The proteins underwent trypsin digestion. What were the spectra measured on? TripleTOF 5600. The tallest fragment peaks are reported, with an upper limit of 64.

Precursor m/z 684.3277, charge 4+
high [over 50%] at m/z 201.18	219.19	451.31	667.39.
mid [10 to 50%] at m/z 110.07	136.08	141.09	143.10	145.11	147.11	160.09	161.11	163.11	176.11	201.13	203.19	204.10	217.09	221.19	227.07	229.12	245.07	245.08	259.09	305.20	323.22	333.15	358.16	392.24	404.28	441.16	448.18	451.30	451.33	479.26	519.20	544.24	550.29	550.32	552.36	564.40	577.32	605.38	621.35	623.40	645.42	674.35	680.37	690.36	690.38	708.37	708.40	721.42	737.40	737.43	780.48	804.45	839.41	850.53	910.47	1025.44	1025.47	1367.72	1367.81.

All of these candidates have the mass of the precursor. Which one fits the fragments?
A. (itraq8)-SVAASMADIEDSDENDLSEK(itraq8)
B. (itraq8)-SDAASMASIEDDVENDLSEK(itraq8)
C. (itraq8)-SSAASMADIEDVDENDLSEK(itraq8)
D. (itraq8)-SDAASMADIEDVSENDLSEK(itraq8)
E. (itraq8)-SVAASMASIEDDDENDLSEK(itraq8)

(itraq8)-SSAASMADIEDVDENDLSEK(itraq8), option C.

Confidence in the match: 0.99
Peak labels:
- y1, 451.31
- y3, 667.39
- y4, 780.48
- b1, 392.24
- b3, 550.32
- b4, 621.35
- b5, 708.37
- b6, 839.41
- b7, 910.47
- b8, 1025.47
- b5-18, 690.38
- DIE internal, 358.16